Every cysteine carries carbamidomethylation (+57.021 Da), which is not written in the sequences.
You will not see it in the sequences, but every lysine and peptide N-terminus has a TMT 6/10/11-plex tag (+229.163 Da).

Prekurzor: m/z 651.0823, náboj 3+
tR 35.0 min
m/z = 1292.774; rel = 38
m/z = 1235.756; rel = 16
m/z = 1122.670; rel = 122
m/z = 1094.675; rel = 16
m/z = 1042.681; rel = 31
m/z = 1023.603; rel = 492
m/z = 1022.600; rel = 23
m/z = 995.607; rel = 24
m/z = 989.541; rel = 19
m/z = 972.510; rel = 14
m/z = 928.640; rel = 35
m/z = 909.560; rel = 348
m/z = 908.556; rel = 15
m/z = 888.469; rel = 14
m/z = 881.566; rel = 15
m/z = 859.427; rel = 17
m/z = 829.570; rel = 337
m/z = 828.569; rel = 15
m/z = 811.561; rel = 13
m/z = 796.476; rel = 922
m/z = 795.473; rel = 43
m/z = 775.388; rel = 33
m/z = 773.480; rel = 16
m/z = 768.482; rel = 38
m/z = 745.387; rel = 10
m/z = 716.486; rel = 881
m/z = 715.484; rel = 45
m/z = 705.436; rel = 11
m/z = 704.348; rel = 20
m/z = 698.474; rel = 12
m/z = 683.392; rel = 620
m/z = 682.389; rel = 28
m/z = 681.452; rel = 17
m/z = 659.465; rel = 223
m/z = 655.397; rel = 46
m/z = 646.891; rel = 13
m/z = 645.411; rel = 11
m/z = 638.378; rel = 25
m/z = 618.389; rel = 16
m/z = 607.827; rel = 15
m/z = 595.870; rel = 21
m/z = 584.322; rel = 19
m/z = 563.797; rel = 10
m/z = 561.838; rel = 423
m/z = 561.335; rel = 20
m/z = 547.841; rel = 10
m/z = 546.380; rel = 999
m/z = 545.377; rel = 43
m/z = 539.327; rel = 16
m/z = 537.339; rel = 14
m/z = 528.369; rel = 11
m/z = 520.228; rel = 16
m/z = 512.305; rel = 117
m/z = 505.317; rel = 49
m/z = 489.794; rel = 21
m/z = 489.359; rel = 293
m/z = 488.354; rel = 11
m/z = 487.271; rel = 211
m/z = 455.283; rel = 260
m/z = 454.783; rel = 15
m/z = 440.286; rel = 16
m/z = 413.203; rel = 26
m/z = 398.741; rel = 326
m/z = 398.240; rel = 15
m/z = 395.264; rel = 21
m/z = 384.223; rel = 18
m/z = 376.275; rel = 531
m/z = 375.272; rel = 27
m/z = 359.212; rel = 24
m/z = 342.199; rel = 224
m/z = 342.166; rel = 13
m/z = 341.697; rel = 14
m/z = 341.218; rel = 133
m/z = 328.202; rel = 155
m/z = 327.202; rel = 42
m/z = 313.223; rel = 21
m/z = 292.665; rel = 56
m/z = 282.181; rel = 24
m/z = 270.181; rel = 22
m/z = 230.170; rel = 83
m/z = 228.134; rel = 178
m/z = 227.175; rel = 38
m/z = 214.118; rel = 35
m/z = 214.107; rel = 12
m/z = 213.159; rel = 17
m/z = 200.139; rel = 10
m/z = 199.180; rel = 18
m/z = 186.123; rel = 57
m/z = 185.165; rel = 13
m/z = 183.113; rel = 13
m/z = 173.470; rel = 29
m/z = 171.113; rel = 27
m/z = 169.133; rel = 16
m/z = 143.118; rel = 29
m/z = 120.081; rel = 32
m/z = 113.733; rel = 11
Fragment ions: y1 +K at 376.275, y2 +I at 489.359, y3 +G at 546.380, y4 +L at 659.465, y5 +G at 716.486, y6 +L at 829.570, y7 +V at 928.640, y8 +N at 1042.681, b1 +E at 359.212, b2 +Q at 487.271, b3 +P at 584.322, b4 +V at 683.392, b5 +L at 796.476, b6 +L at 909.560, b7 +N at 1023.603, b8 +V at 1122.670, b9 +L at 1235.756, b10 +G at 1292.774, y3-H2O at 528.369, a4 at 655.397, a5 at 768.482, a6 at 881.566, a7 at 995.607, a8 at 1094.675, prec-NH3+++ at 645.411, int(LG-CO) at 143.118, int(LG) at 171.113, int(VL-CO) at 185.165, int(NV-CO) at 186.123, int(LL-CO) at 199.180, int(LN-CO) at 200.139, int(VL) at 213.159, int(NV) at 214.118, int(LL) at 227.175, int(LN) at 228.134, int(VLG) at 270.181, int(LNV) at 327.202, int(LLN) at 341.218, int(NVLG) at 384.223, int(VLLN) at 440.286, int(PVLLN) at 537.339, whole tag at 230.170
Peptide matches:
1. EQPVLLNVLGLGIK (very high, 99%)
Molecular formula: C85[13C]8H161N19[15N]2O23
Bond coverage: 13 of 13
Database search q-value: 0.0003
Protein: tRNA wybutosine-synthesizing protein 4 (CTHT_0005830, G0RY89)
Observed mass: 1950.225 Da

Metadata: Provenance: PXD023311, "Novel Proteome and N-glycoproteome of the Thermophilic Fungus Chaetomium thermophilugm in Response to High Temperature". The sample material stems from Thermochaetoides thermophila. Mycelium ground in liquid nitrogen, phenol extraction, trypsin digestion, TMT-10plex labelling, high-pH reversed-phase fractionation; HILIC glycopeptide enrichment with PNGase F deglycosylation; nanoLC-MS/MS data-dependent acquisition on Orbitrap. The protease used was trypsin. Peptides were fragmented with HCD and the spectra were recorded on Q Exactive Plus.